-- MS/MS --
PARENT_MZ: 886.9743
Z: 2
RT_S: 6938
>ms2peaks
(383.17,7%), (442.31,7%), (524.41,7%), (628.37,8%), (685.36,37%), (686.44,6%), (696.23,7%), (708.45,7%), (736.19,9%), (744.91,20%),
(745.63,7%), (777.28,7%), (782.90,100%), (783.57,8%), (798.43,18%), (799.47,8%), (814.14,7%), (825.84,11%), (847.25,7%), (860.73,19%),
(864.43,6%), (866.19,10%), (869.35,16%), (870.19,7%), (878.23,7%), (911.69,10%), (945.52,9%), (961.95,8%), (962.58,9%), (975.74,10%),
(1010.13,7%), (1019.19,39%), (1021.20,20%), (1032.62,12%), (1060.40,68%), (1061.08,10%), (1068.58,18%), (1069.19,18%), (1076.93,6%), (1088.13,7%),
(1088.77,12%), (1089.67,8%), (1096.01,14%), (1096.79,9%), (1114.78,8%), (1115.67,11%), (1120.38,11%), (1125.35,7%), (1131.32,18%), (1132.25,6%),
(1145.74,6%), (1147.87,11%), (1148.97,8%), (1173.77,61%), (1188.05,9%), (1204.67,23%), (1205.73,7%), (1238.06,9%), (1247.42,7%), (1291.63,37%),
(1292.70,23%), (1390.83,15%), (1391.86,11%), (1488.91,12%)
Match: VGLIVSGDSFIGSVEQR[Label:13C(6)15N(4)] [99%]
Precursor mass error: -0.2 ppm
Explained intensity: 32%
Order not fixed by the main ion series: V1-I4, S13-V14, E15-R17
Peaks accounted for: y3 (442.31); y5 (628.37); y6 (685.36); y7 (798.43); y8 (945.52); y9 (1032.62); y10 (1147.87); y11 (1204.67); y12 (1291.63); y13 (1390.83); y13^2 (696.23); b4 (383.17); b10 (975.74); b11 (1088.77); b12 (1145.74); y4-NH3 (524.41); parent-H2O^2 (878.23); y6 13C (686.44); y7 13C (799.47); b11 13C (1089.67); y10 13C (1148.97); y11 13C (1205.73); y12 13C (1292.70); y13 13C (1391.86)

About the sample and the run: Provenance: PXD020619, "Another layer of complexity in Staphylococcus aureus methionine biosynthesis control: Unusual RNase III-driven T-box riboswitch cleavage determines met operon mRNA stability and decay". The sample derives from Staphylococcus aureus subsp. aureus str. Newman. The proteins were cleaved with trypsin. Fragmentation by CID. Fragment masses are of low resolution, good to about 0.5 m/z.